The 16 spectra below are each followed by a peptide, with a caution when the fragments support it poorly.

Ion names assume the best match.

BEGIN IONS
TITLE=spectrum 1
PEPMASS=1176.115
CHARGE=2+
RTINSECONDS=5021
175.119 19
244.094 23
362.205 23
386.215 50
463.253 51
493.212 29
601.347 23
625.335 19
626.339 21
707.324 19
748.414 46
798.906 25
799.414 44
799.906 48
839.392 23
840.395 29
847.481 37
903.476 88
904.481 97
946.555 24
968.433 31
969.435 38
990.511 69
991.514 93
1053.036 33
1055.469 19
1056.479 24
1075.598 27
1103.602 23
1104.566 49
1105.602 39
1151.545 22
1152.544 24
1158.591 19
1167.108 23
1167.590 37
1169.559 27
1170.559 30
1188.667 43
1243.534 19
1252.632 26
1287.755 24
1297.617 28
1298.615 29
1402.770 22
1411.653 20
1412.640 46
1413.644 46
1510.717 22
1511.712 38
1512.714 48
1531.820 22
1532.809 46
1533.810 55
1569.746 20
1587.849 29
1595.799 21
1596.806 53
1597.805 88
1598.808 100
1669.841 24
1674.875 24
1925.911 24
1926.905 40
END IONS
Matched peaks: y(1) +R at 175.119 | y(3) +PN at 386.215 | y(5) +SK at 601.347 | y(6) +F at 748.414 | y(7) +V at 847.481 | y(8) +V at 946.555 | y(9) +E at 1075.598 | y(10) +L at 1188.667 | y(11) +V at 1287.755 | y(12) +D at 1402.770 | y(14) +GQ at 1587.849 | y(15) +S at 1674.875 | y(20)²⁺ at 1053.036 | parent-H2O²⁺ at 1167.108 | parent-NH3²⁺ at 1167.590
Peptide matches: {"FVTGGTNSGQDVLEVVFSKPNR": "99%"}
Explained intensity: 20%
From protein: Inositol 1,4,5-trisphosphate-gated calcium channel ITPR1 (ITPR1, Q14643)
Organism: Homo sapiens
Stretches of unproven order: F1-V2, T3-N7, G9-Q10, S18-K19, P20-N21

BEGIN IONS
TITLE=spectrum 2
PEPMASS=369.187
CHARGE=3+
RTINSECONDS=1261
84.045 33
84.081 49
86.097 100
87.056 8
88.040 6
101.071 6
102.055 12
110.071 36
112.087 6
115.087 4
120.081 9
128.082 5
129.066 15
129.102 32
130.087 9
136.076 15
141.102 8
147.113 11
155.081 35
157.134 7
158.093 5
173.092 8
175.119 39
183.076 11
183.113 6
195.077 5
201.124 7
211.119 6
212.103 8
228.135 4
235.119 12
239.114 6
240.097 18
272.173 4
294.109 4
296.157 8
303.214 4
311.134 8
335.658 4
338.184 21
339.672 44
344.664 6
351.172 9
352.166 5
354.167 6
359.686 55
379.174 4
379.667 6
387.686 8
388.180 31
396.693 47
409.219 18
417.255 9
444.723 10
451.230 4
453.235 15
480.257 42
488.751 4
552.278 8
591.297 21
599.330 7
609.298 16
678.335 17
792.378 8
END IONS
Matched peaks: y(1) +R at 175.119 | y(2) +K at 303.214 | y(3) +N at 417.255 | y(4)²⁺ +C[+71.0371] at 296.157 | y(5) +S at 678.335 | y(5)²⁺ at 339.672 | y(6) +N at 792.378 | y(6)²⁺ at 396.693 | y(7)²⁺ +L at 453.235 | y(8)²⁺ +A at 488.751 | y(1)-NH3 at 158.093 | y(6)-H2O²⁺ at 387.686 | y(6)-NH3²⁺ at 388.180 | y(7)-NH3²⁺ at 444.723 | b(2)-H2O at 183.076 | a(1) at 102.055 | a(2) at 173.092 | internal LN at 228.135 | imm E-H2O at 84.045 | imm K-NH3 at 84.081 | imm L/I at 86.097 | imm N at 87.056 | imm R-NH3 at 112.087
Peptide matches: {"EALNSC[+71.0371]NKR": "75%"}

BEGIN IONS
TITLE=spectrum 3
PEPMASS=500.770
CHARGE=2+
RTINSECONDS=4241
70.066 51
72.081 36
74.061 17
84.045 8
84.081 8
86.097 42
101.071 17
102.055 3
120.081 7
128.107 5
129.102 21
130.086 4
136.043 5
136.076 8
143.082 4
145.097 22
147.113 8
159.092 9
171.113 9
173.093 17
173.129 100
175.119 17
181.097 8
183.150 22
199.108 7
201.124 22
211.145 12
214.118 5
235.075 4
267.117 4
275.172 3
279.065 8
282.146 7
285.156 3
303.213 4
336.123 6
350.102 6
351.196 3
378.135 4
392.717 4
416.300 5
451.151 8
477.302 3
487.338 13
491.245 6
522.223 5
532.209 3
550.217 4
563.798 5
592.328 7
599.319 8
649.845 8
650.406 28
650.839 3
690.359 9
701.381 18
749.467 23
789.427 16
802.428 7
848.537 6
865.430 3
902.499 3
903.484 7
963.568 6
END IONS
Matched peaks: y(1) +K at 147.113 | y(2) +Q at 275.172 | y(4) +SE at 491.245 | y(6) +PI at 701.381 | y(6)²⁺ at 351.196 | y(7) +T at 802.428 | y(8) +T at 903.484 | b(2) +PT at 199.108 | y(1)-H2O at 129.102 | y(1)-NH3 at 130.086 | y(7)-H2O²⁺ at 392.717 | b(2)-H2O at 181.097 | b(3)-H2O at 282.146 | a(2) at 171.113 | imm P at 70.066 | imm T at 74.061 | imm E-H2O at 84.045 | imm K-NH3 at 84.081 | imm L/I at 86.097 | imm Q at 101.071 | imm E at 102.055
Peptide matches: {"PTTPISEQK": "90%"}
Explained intensity: 34%
From protein: Small ribosomal subunit protein uS3 (RPS3, P23396)
Organism: Homo sapiens
Stretches of unproven order: P4-I5, S6-E7

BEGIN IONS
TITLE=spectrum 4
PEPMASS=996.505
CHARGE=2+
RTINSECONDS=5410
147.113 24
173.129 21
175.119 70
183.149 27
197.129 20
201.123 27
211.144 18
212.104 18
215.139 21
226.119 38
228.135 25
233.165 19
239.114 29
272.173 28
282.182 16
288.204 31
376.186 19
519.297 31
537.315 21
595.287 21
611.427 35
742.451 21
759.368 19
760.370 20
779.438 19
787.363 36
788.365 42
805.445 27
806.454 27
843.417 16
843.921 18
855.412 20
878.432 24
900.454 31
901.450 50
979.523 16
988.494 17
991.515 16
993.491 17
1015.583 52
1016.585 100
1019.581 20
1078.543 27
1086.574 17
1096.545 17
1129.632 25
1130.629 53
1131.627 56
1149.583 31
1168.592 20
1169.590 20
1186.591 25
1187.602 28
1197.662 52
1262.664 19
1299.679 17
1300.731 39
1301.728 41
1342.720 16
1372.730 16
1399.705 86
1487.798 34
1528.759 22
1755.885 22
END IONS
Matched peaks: no assignments
Peptide matches: no peptide assigned

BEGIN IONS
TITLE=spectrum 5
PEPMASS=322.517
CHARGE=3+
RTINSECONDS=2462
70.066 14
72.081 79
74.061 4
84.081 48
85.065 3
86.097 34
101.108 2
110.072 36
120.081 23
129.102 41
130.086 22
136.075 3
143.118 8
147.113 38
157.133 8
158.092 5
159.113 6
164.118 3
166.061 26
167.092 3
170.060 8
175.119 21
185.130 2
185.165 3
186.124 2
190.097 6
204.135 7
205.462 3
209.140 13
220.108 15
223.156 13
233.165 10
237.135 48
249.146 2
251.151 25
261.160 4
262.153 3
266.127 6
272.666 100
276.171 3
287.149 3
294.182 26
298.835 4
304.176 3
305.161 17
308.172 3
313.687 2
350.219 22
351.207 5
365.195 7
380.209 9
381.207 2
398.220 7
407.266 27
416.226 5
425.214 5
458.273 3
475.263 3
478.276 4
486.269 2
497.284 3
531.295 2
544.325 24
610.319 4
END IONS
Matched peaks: y(1) +K at 147.113 | y(1)²⁺ at 74.061 | y(2) +G at 204.135 | y(3) +F at 351.207 | b(2) +[+57.0215]-AH at 266.127 | b(3) +V at 365.195 | b(4) +L at 478.276 | b(5)²⁺ +H at 308.172 | y(1)-H2O at 129.102 | y(1)-NH3 at 130.086 | y(2)-H2O at 186.124 | internal HVL at 350.219 | internal LHF at 398.220 | imm V at 72.081 | imm K-NH3 at 84.081 | imm L/I at 86.097 | imm K at 101.108 | imm H at 110.072 | imm F at 120.081
Peptide matches: {"[+57.0215]-AHVLHFGK": "45%", "AH[+57.0215]VLHFGK": "20%"}
Positional isomers that this scan does not fully resolve.

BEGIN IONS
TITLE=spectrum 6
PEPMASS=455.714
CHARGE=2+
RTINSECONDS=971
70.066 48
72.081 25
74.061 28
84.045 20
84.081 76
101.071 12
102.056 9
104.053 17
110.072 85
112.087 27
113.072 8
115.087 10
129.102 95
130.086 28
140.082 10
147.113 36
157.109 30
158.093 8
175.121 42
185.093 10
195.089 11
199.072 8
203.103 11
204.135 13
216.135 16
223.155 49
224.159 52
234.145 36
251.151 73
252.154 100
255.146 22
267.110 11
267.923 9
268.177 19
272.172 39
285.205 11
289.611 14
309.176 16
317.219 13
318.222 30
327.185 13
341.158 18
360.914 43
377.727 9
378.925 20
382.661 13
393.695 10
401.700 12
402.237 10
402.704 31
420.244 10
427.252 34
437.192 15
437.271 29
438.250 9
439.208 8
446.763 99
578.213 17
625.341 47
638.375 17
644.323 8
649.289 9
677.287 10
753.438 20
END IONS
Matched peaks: y(1) +K at 147.113 | y(2) +S at 234.145 | y(5) +C[+71.0371]HV at 644.323 | b(2) +HE at 267.110 | b(4) +C[+71.0371]H at 578.213 | b(4)²⁺ at 289.611 | b(5) +V at 677.287 | b(6)²⁺ +S at 382.661 | y(1)-H2O at 129.102 | y(1)-NH3 at 130.086 | y(2)-H2O at 216.135 | a(5) at 649.289 | imm V at 72.081 | imm E-H2O at 84.045 | imm K-NH3 at 84.081 | imm E at 102.056 | imm H at 110.072
Peptide matches: {"HEC[+71.0371]HVSK": "40%"}

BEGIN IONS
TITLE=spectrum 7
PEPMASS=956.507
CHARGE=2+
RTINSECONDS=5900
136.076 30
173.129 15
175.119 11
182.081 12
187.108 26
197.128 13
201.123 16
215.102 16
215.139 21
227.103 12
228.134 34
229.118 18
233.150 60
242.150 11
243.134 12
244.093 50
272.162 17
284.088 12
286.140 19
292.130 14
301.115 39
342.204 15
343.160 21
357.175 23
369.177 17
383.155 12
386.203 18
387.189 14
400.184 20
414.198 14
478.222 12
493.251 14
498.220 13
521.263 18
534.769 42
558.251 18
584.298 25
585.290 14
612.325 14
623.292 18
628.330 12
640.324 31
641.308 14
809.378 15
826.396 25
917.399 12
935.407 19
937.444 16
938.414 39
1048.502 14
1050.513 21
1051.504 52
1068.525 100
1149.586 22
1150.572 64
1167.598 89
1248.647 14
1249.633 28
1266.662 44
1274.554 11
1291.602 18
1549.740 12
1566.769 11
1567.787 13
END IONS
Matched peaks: y(2) +TL at 233.150 | b(2) +QL at 242.150 | b(4) +NH at 493.251 | b(5) +F at 640.324 | b(6) +W at 826.396 | b(8) +EI at 1068.525 | b(8)²⁺ at 534.769 | b(9) +V at 1167.598 | b(9)²⁺ at 584.298 | b(10) +V at 1266.662 | b(13) +QDG at 1566.769 | y(2)-H2O at 215.139 | y(6)-H2O at 628.330 | b(5)-NH3 at 623.292 | b(6)-NH3 at 809.378 | b(7)-NH3 at 938.414 | b(8)-H2O at 1050.513 | b(8)-NH3 at 1051.504 | b(9)-H2O at 1149.586 | b(9)-NH3 at 1150.572 | b(10)-H2O at 1248.647 | b(10)-NH3 at 1249.633 | b(13)-NH3 at 1549.740 | a(5) at 612.325 | internal LN at 228.134 | internal EI at 243.134 | internal QD at 244.093 | internal GIT at 272.162 | internal DGI at 286.140 | internal QDG at 301.115 | internal EIV at 342.204 | internal VQD at 343.160 | internal DGIT at 387.189 | internal VQDG at 400.184 | internal QDGI at 414.198
Peptide matches: {"QLNHFWEIVVQDGITL": "99%"}
Explained intensity: 69%
From protein: X-ray repair cross-complementing protein 5 (XRCC5, P13010)
Organism: Homo sapiens
Stretches of unproven order: Q1-L2, N3-H4, E7-I8, Q11-G13, T15-L16

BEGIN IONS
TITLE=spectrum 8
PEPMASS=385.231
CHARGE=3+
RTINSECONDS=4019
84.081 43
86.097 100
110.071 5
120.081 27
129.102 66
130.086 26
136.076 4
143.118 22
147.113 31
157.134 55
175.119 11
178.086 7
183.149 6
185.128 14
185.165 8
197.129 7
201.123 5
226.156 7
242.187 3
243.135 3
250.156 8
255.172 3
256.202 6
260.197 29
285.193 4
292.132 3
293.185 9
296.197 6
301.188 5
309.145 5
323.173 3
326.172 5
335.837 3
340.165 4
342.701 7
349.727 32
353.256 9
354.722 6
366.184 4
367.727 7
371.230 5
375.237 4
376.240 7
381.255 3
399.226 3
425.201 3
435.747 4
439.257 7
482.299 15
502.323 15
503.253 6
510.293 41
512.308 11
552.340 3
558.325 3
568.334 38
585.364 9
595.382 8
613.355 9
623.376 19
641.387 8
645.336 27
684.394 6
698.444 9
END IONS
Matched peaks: no assignments
Peptide matches: unassigned

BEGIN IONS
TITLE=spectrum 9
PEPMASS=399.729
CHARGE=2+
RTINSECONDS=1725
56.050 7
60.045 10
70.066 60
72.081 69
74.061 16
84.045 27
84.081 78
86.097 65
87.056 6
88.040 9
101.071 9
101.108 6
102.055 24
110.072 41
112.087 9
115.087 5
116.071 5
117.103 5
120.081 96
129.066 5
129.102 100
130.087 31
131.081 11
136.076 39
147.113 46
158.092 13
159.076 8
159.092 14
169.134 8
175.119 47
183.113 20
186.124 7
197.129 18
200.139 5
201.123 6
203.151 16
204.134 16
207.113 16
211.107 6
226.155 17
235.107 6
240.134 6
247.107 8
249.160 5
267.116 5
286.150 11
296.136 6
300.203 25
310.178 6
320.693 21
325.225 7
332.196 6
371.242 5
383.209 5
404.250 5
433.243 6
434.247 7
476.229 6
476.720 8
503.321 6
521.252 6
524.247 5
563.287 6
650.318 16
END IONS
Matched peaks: y(1) +K at 147.113 | y(4) +SGI at 404.250 | y(5) +V at 503.321 | y(6)²⁺ +H at 320.693 | b(2) +SA at 159.076 | b(3) +H at 296.136 | y(1)-H2O at 129.102 | y(1)-NH3 at 130.087 | b(6)-H2O at 521.252 | a(1) at 60.045 | a(2) at 131.081 | imm V at 72.081 | imm K-NH3 at 84.081 | imm L/I at 86.097 | imm K at 101.108 | imm H at 110.072
Peptide matches: {"SAHVSGIK": "50%"}

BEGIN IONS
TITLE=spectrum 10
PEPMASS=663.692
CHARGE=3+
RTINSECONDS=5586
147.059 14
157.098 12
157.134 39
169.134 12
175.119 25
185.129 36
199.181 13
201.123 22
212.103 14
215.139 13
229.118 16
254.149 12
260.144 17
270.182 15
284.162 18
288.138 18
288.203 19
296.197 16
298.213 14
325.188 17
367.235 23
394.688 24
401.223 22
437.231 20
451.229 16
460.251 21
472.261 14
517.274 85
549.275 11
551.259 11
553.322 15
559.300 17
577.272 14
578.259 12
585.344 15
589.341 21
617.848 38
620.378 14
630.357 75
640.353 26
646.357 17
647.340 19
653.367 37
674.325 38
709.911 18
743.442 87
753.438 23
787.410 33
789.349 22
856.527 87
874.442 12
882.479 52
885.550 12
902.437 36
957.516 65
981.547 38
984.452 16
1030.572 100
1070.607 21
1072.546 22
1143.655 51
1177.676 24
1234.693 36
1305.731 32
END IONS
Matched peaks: y(5) at 559.300 | y(6) +D at 674.325 | y(7) +L at 787.410 | y(9) +GL at 957.516 | y(10) +I at 1070.607 | y(8)-H2O at 882.479 | b(5)-H2O at 577.272 | b(5)-NH3 at 578.259 | b(7)-NH3 at 789.349 | b(7)-H2O²⁺ at 394.688 | b(8)-NH3 at 902.437 | b(8)-H2O²⁺ at 451.229 | b(10)-NH3 at 1072.546 | internal PNI at 325.188
Peptide matches: {"QELSHPNIIGLLDAFGHK": "90%"}
Explained intensity: 22%
From protein: Cyclin-dependent kinase 7 (CDK7, P50613)
Organism: Homo sapiens
Stretches of unproven order: Q1-I8, G10-L11, A14-K18

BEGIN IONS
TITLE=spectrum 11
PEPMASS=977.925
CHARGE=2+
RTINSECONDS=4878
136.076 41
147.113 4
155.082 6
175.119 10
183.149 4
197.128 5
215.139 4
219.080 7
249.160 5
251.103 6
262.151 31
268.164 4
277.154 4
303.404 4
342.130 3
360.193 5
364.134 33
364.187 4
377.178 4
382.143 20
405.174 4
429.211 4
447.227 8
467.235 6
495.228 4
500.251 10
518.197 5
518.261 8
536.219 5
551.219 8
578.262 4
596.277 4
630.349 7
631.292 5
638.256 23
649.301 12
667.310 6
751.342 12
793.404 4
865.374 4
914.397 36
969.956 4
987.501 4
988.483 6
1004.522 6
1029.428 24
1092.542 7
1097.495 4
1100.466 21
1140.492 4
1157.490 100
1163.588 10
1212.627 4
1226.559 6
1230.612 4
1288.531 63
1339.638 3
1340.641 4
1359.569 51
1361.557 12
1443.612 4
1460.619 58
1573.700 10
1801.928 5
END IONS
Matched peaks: y(1) +R at 175.119 | y(2) +S at 262.151 | y(3) +D at 377.178 | y(4) +C[+71.0371] at 551.219 | y(5) +S at 638.256 | y(6) +L at 751.342 | y(7) +Y at 914.397 | y(8) +D at 1029.428 | y(9) +A at 1100.466 | y(10) +G at 1157.490 | y(11) +M at 1288.531 | y(12) +A at 1359.569 | y(13) +T at 1460.619 | y(14) +L at 1573.700 | b(2) +MS at 219.080 | b(3) +Y at 382.143 | b(4) +L at 495.228 | b(5) +T at 596.277 | b(6) +A at 667.310 | b(3)-H2O at 364.134 | b(5)-H2O at 578.262 | b(6)-H2O at 649.301 | a(4) at 467.235 | internal LT-H2O at 197.128 | internal LT at 215.139 | internal YL-CO at 249.160 | internal SY at 251.103 | internal YL at 277.154 | internal SYL at 364.187 | imm Y at 136.076
Peptide matches: {"MSYLTAMGADYLSC[+71.0371]DSR": "90%"}
Explained intensity: 78%
From protein: Tight junction protein 2 (TJP2, Q9UDY2)
Organism: Homo sapiens
Stretches of unproven order: M1-S2

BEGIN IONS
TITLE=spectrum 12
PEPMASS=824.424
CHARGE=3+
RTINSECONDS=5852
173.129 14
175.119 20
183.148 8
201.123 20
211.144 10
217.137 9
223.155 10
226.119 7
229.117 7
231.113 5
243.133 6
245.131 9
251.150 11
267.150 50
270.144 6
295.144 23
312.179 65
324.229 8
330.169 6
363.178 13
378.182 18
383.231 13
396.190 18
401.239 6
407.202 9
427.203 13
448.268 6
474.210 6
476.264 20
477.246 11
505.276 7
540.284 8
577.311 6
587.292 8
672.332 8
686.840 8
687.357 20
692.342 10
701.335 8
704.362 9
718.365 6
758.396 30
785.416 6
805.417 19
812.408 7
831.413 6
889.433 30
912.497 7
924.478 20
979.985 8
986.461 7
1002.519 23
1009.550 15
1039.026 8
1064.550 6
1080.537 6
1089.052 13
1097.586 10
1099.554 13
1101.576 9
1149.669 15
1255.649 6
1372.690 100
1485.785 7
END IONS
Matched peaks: y(1) +R at 175.119 | y(2) +H at 312.179 | y(3) +D at 427.203 | y(4) +L at 540.284 | y(5) +F at 687.357 | y(6) +A at 758.396 | y(7) +M at 889.433 | y(8) +L at 1002.519 | y(9) +V at 1101.576 | y(11) +PC[+71.0371] at 1372.690 | y(11)²⁺ at 686.840 | y(12) +I at 1485.785 | y(15)²⁺ +PQH at 924.478 | y(18)²⁺ +TVE at 1089.052 | b(2) +FF at 295.144 | b(3) +T at 396.190 | b(8) at 986.461 | b(9) +I at 1099.554 | b(18)²⁺ at 1080.537 | y(16)-H2O²⁺ at 979.985 | b(3)-H2O at 378.182 | b(4)-H2O at 477.246 | b(7)-H2O at 831.413 | a(2) at 267.150 | internal TV-CO at 173.129 | internal IP-CO at 183.148 | internal TV at 201.123 | internal IP at 211.144 | internal LM-CO at 217.137 | internal HI-CO at 223.155 | internal PQ at 226.119 | internal VE at 229.117 | internal LM at 245.131 | internal HI at 251.150 | internal PQH at 363.178 | internal PQHI at 476.264
Peptide matches: {"FFTVEPQHIPC[+71.0371]VLMAFLDHR": "75%"}

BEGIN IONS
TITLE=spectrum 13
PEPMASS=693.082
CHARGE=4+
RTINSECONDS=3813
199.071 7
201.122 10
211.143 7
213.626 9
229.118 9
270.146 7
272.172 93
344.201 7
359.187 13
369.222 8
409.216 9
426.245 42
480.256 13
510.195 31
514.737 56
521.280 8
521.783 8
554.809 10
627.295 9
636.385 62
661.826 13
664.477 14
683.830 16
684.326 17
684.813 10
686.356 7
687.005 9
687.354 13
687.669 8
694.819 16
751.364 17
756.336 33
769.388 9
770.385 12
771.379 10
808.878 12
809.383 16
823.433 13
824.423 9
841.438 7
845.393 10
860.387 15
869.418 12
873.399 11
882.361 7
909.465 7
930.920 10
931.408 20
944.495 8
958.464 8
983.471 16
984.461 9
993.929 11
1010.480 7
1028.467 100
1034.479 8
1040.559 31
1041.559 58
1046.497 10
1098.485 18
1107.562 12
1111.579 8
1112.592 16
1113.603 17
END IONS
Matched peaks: y(2) +PR at 272.172 | y(4) +PG at 426.245 | y(4)²⁺ at 213.626 | y(6) +PL at 636.385 | b(5) at 510.195 | b(13)²⁺ at 694.819 | b(14)²⁺ +L at 751.364 | b(15)²⁺ +D at 808.878 | b(16)²⁺ +E at 873.399 | b(17)²⁺ +D at 930.920 | y(4)-NH3 at 409.216 | b(19)-H2O²⁺ at 993.929 | b(15)²⁺+i at 809.383
Peptide matches: {"GGEHEPPSR[+14.0157]PC[+57.0215]GLLDEDGSEPLPGPR": "35%"}

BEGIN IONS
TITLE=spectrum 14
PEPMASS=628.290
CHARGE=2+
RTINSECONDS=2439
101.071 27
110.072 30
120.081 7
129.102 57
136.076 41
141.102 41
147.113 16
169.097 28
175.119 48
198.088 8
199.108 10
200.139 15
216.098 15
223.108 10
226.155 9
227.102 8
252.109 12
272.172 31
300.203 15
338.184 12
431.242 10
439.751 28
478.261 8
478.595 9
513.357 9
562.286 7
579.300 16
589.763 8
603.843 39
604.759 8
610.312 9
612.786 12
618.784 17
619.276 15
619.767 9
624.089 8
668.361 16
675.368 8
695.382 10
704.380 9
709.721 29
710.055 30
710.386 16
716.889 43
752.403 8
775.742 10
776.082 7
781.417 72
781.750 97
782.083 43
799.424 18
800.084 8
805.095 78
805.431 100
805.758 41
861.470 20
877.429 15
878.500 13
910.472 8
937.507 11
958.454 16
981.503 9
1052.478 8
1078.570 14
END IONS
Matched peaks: y(1) +K at 147.113 | y(4) +E[+57.0215]QT at 562.286 | y(5) +L at 675.368 | y(5)²⁺ at 338.184 | y(7) +SD at 877.429 | y(1)-H2O at 129.102 | a(2) at 223.108 | imm Q at 101.071 | imm Y at 136.076
Peptide matches: {"YSQSDLE[+57.0215]QTK": "40%"}

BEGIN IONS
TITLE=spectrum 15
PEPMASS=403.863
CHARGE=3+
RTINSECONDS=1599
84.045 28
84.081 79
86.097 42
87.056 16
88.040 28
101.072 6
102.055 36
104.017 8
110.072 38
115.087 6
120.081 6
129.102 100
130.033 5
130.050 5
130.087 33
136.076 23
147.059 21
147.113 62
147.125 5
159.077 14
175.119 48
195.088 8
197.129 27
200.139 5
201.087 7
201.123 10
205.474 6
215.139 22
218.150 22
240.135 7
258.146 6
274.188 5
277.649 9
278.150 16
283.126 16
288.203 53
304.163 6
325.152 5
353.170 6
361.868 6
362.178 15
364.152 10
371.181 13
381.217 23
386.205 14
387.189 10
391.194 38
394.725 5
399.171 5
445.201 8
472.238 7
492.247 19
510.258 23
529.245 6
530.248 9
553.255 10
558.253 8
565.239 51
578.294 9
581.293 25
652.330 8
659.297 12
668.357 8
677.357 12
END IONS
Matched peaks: y(1) +K at 147.113 | y(2) +A at 218.150 | y(3) +Y at 381.217 | y(4) +E at 510.258 | y(5) +A at 581.293 | y(6) +A at 652.330 | y(7)²⁺ +E at 391.194 | b(4) at 558.253 | y(1)-H2O at 129.102 | y(1)-NH3 at 130.087 | y(2)-H2O at 200.139 | y(2)-NH3 at 201.123 | y(4)-H2O at 492.247 | internal AEY at 364.152 | internal KEE at 387.189 | imm E-H2O at 84.045 | imm K-NH3 at 84.081 | imm N at 87.056 | imm E at 102.055 | imm Y at 136.076
Peptide matches: {"[+57.0215]-NKEEAAEYAK": "40%", "NKE[+57.0215]EAAEYAK": "15%", "NKEE[+57.0215]AAEYAK": "15%", "NK[+57.0215]EEAAEYAK": "5%"}
Positional isomers that this scan does not fully resolve.

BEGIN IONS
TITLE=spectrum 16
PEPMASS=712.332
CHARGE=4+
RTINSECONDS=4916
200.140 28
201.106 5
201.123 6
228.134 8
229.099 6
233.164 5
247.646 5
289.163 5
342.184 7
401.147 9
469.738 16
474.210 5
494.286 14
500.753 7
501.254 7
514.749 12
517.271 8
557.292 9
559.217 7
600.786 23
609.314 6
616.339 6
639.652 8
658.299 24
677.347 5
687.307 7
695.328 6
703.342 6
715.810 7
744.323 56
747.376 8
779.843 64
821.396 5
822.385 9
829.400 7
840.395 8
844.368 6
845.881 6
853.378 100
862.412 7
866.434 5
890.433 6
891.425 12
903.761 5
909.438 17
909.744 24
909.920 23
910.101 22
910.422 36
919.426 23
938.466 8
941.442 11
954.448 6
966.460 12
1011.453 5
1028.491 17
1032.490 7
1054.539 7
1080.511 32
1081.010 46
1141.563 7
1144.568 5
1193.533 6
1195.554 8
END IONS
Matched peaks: y(3) +YRR at 494.286 | y(3)²⁺ at 247.646 | y(4) +D at 609.314 | y(7) +VTE at 938.466 | y(7)²⁺ at 469.738 | y(9)²⁺ +FD at 600.786 | y(10)²⁺ +D at 658.299 | y(11)²⁺ +D at 715.810 | y(12)²⁺ +G at 744.323 | y(13)²⁺ +A at 779.843 | y(14)²⁺ +F at 853.378 | y(15)²⁺ +I at 909.920 | y(16)²⁺ +L at 966.460 | y(18)²⁺ +PM at 1080.511 | y(19)²⁺ +K at 1144.568 | y(23)³⁺ at 891.425 | b(3) +C[+71.0371]PE at 401.147 | b(5) +GT at 559.217 | b(6) +K at 687.307 | b(9) +PML at 1028.491 | b(9)²⁺ at 514.749 | b(10) +I at 1141.563 | y(6)-H2O at 821.396 | y(6)-NH3 at 822.385 | y(14)-H2O²⁺ at 844.368 | b(9)-NH3 at 1011.453 | internal PM-CO at 201.106 | internal VT at 201.123 | internal PM at 229.099 | internal PML at 342.184 | y(15)²⁺+i at 910.422 | y(18)²⁺+i at 1081.010
Peptide matches: {"C[+71.0371]PEGTKPMLIFAGDDFDVTEDYRR": "85%"}
Explained intensity: 67%
From protein: Ribosome production factor 2 homolog (RPF2, Q9H7B2)
Organism: Homo sapiens
Stretches of unproven order: P2-E3, G4-T5, P7-M8, F16-D17, V18-E20, Y22-R24

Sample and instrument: Sample organism: Homo sapiens. Proteolytic enzyme: trypsin. Run on Q Exactive HF, fragmented with HCD.